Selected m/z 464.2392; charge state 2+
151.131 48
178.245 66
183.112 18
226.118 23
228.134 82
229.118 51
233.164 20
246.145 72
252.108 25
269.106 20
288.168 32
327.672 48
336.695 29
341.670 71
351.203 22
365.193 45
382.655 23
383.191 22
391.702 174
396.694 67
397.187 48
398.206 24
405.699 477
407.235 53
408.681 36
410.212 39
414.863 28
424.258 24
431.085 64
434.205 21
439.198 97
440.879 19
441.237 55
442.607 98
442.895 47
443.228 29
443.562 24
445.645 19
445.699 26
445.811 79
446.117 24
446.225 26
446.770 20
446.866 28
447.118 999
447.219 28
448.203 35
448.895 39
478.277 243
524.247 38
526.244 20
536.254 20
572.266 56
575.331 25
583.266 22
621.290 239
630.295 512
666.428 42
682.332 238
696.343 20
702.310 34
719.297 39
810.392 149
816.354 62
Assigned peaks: 246.145 y2 | 269.106 b2 | 526.244 b5 | 583.266 b6 | 682.332 b7 | 341.670 b7++ | 810.392 b8 | 405.699 b8++ | 228.134 y2-H2O | 229.118 y2-NH3 | 396.694 b8-H2O++ | 397.187 b8-NH3++
Potential peptides:
- MHSIGGVQV - 0.99
Modifications: none; Elemental formula: C39H66N12O12S; Monoisotopic mass: 926.4644 Da; Bonds covered: 5 of 8; Species: Homo sapiens; Measured neutral mass: 926.464 Da; Order not fixed by the main ion series: M1-H2, S3-G5
Likely also present: NHILPPM(ox)DHSTI (3+), giving 252.108 b2 | 365.193 b3 | 478.277 b4 | 572.266 y5 | 575.331 b5 | 719.297 y6 | 816.354 y7

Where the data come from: Species of origin: Homo sapiens. Recorded for this sample: material: CD34-enriched hematopoietic progenitor cells from mobilized blood; clinical group: benign (no hematological malignancy); extract: HLA class I peptides (W6/32 immunoaffinity); method: nano-LC-MS/MS, Orbitrap Fusion Lumos, CID, positive. No protease was added before measurement. Fragmentation type: CID.